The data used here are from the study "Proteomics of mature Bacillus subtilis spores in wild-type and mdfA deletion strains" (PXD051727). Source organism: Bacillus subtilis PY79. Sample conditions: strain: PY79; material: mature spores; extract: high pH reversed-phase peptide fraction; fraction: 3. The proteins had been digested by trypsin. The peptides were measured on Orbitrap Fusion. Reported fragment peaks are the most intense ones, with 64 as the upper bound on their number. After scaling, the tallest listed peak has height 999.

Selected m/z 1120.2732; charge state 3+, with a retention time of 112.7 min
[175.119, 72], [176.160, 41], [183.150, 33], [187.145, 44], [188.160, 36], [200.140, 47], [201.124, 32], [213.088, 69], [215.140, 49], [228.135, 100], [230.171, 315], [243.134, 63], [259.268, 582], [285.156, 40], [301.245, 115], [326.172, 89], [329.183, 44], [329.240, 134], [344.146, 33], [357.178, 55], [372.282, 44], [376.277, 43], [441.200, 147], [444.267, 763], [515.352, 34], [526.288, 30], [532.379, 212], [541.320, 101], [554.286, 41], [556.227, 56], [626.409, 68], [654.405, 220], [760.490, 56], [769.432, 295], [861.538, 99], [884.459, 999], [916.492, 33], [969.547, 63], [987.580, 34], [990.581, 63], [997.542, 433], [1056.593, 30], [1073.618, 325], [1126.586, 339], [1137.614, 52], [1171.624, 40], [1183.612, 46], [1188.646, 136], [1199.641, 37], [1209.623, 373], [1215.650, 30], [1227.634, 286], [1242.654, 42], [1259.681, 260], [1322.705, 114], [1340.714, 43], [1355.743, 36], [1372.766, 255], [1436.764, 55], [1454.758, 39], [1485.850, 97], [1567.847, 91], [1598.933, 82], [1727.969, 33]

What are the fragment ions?
175.119 is y1; 532.379 is y2; 760.490 is y4; 861.538 is y5; 990.581 is y6; 1137.614 is y7; 1436.764 is y10; 329.240 is b1; 444.267 is b2; 541.320 is b3; 654.405 is b4; 769.432 is b5; 884.459 is b6; 997.542 is b7; 1126.586 is b8; 1227.634 is b9; 1340.714 is b10; 1454.758 is b11; 1567.847 is b12; 515.352 is y2-NH3; 1073.618 is y7-CH4SO; 1188.646 is y8-CH4SO; 1259.681 is y9-CH4SO; 1372.766 is y10-CH4SO; 1485.850 is y11-CH4SO; 1598.933 is y12-CH4SO; 1727.969 is y13-CH4SO; 1209.623 is b9-H2O; 1322.705 is b10-H2O; 301.245 is a1; 626.409 is a4; 969.547 is a7; 1199.641 is a9; 187.145 is TI-CO internal; 200.140 is IN-CO internal; 201.124 is TV internal; 213.088 is DP internal; 215.140 is TI internal; 228.135 is IN internal; 243.134 is IE internal; 326.172 is DPI internal; 329.183 is TIN internal; 344.146 is IDD internal; 357.178 is NLE internal; 441.200 is DPID internal; 554.286 is PIDDI internal; 230.171 is whole tag

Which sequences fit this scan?
(tmt)-VDPIDDIETINLELILADM(ox)ETVEK(tmt)R, 99%

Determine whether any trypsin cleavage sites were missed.
The missed-cleavage count is 1, with no cut after K24.

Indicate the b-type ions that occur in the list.
b1, b2, b3, b4, b5, b6, b7, b8, b9, b10, b11 and b12.